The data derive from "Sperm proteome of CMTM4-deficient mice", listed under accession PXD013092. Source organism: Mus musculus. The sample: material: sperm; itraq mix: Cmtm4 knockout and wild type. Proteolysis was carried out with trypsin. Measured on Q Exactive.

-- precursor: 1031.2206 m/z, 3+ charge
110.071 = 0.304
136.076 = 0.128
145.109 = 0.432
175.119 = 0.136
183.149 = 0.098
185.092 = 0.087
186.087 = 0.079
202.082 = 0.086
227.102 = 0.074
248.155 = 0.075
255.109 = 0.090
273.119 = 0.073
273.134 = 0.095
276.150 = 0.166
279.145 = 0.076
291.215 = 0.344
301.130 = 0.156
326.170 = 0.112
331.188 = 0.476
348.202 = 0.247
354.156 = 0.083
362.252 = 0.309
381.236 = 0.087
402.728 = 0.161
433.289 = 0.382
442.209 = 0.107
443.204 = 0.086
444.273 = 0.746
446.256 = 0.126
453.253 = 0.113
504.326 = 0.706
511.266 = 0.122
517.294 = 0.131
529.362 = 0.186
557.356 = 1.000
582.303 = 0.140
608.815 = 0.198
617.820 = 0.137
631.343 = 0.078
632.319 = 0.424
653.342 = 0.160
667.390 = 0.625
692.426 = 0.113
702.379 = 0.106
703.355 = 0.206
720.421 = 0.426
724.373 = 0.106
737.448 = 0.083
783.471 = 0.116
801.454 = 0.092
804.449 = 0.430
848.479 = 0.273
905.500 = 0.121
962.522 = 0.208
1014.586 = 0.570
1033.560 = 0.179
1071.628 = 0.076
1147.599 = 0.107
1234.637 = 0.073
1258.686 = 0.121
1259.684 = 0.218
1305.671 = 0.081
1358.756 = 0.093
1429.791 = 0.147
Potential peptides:
* [iTRAQ4plex]-WLLYQGGANSAITTDTGALPIHYAAAK[iTRAQ4plex] (99%)
Modified residues: an iTRAQ 4-plex tag on the N-terminus and an iTRAQ 4-plex tag on K27
Molecular formula: C136[13C]6H219N35[15N]2O40
Error: +0.6 ppm
Bond coverage: 18 of 26
Protein: Espin (Espn, Q9ET47)
Position in protein: 122-148
Marked peaks: Imm-H at 110.071, Imm-Y at 136.076, tag ion at 145.109, int QG at 186.087, int NS at 202.082, int ANS-H2O at 255.109, int ANS at 273.119, int HY-CO at 273.134, y1 at 291.215, int HY at 301.130, b1 at 331.188, int PIH at 348.202, y2 at 362.252, y6²⁺ at 402.728, y3 at 433.289, int HYAA at 443.204, b2 at 444.273, y4 at 504.326, int PIHY at 511.266, a3 at 529.362, b3 at 557.356, int PIHYA at 582.303, int PIHYAA at 653.342, y5 at 667.390, a4 at 692.426, b4 at 720.421, y6 at 804.449, b5 at 848.479, b6 at 905.500, b7 at 962.522, y8 at 1014.586, b8 at 1033.560, b9 at 1147.599, b10 at 1234.637, b11 at 1305.671